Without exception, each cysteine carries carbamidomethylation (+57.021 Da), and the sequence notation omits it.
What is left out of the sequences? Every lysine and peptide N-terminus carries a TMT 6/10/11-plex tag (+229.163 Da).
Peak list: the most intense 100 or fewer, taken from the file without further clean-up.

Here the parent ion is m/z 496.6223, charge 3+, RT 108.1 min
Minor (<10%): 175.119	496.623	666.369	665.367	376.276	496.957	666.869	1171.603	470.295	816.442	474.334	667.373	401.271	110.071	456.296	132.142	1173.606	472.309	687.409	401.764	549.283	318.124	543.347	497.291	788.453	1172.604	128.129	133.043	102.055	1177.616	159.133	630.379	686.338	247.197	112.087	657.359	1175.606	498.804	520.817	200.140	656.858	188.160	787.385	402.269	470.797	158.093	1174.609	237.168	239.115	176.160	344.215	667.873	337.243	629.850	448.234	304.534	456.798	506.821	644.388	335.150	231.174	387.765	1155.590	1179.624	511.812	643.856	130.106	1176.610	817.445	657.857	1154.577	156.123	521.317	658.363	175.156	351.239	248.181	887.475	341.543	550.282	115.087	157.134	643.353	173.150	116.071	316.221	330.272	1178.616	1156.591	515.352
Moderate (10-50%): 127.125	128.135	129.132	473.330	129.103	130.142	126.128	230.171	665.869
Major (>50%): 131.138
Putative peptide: NKTHTLCR
Conf.: 99%
Mods: only the fixed ones
Elemental formula: C57[13C]8H112N18[15N]2O17S
Mass error: +0.4 ppm
Intensity explained: 62%
Bond coverage: 7 of 7
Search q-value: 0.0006
Source protein: Large ribosomal subunit protein eL37 (Rpl37, Q9D823)
Residues: 13-20
Order not shown by the fragments: none
Fragment matches: y1+ +R (175.119) | y2+ +C (335.150) | y3+ +L (448.234) | y4+ +T (549.283) | y5+ +H (686.338) | y6+ +T (787.385) | b1+ +N (344.215) | b2++ +K (351.239) | b3++ +T (401.764) | b4++ +H (470.295) | b5++ +T (520.817) | y1-NH3+ (158.093) | y2-NH3+ (318.124) | b5-H2O++ (511.812) | a1+ (316.221) | precursor+++ (496.623) | immonium H (110.071) | immonium R-NH3 (112.087) | immonium C(cam) (133.043) | tag ion (230.171) | reporter ion (126.128) | reporter ion (127.125) | reporter ion (128.129) | reporter ion (128.135) | reporter ion (129.132) | reporter ion (130.142) | reporter ion (131.138) | reporter ion isotope (132.142) | tag ion isotope (231.174) | b3++ isotope (402.269) | b4++ isotope (470.797) | precursor+++ isotope (496.957) | precursor+++ 2nd isotope (497.291) | b5++ isotope (521.317) | y4+ isotope (550.282)

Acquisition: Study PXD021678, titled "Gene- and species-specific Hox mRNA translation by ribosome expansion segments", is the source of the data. Species of origin: Mus musculus. Recorded for this sample: strain: C3H/10T1/2; material: cell lysate; extract: 4xS1m aptamer RNA pulldown, RNase A eluate. Proteolysis was carried out with trypsin. Recorded with HCD fragmentation (instrument: LTQ Orbitrap Elite).